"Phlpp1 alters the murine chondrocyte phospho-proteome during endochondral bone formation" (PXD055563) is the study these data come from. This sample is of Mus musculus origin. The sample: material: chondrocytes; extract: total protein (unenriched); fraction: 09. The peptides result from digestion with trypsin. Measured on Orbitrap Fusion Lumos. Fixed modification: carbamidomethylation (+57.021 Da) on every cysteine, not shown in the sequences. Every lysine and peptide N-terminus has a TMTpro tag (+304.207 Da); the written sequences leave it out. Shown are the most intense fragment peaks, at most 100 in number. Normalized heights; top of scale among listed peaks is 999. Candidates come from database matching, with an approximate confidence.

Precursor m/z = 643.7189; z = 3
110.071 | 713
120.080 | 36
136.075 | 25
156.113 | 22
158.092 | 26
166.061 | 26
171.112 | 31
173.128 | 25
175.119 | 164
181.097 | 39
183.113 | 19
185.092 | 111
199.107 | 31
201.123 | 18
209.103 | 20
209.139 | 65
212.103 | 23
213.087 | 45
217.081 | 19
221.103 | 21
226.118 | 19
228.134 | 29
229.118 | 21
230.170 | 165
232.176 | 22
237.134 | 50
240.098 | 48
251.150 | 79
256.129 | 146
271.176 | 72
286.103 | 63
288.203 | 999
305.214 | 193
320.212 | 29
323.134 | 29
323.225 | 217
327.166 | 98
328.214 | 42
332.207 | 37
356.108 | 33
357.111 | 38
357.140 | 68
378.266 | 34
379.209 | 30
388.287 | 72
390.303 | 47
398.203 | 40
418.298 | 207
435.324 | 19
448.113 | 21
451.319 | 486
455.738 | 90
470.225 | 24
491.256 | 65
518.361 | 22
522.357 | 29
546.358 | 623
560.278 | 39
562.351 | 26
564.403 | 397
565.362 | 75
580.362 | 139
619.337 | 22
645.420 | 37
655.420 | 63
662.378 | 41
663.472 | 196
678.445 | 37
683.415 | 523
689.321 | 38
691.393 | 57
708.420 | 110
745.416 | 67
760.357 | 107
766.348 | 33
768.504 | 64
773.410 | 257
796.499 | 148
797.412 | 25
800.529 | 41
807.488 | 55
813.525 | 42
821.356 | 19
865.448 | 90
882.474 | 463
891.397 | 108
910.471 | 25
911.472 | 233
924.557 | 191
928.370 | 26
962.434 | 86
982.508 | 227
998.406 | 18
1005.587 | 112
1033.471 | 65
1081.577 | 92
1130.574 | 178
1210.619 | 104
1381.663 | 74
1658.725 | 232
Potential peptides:
- IQHLQPTVQEK | very strong, 99%
Modified residues: only the fixed ones
Formula: C74[13C]14H147N19[15N]4O24
Monoisotopic mass: 1928.1340 Da
Precursor error: +0.4 ppm
Matched intensity: 36%
Bond coverage: 9 of 10
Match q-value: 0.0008
From protein: 5'-3' exoribonuclease 1 (Xrn1, F8VQ87)
Position in protein: 1243-1253
Precursor neutral mass: 1928.135 Da
Labelled peaks: 451.319 -> y1, 580.362 -> y2, 708.420 -> y3, 807.488 -> y4, 1005.587 -> y6, 418.298 -> b1, 546.358 -> b2, 683.415 -> b3, 796.499 -> b4, 924.557 -> b5, 562.351 -> y2-H2O, 691.393 -> y3-NH3, 390.303 -> a1, 518.361 -> a2, 655.420 -> a3, 768.504 -> a4, 327.166 -> int. QPT, 379.209 -> int. QHL, 110.071 -> imm H, 305.214 -> cleaved tag